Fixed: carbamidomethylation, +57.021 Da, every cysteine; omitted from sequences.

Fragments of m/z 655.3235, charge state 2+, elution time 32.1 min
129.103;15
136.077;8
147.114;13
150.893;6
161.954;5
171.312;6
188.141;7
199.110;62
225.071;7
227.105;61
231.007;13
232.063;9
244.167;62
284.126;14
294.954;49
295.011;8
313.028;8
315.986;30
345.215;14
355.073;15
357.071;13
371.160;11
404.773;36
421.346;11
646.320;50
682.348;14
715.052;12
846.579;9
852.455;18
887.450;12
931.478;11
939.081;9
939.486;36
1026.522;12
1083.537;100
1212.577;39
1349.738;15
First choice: PEGSSGLSSYTPK
Confidence: high
Modifications: none
Chemical formula: C56H88N14O22
Precursor error: +9.7 ppm
Share of listed intensity explained: 64%
Backbone bonds with an ion: 9 of 12
Organism: Homo sapiens
Precursor neutral mass: 1308.632 Da
Order taken from the database: G6-L7, S8-Y10
Explained peaks:
129.103: y1-H2O
136.077: imm Y
147.114: y1
199.110: a2
227.105: b2
244.167: y2
284.126: b3
345.215: y3
371.160: b4
646.320: precursor-H2O^2
682.348: y6
852.455: y8
939.486: y9
1026.522: y10
1083.537: y11
1212.577: y12

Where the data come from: The sample derives from Homo sapiens. Tandem mass spectra were obtained by HCD.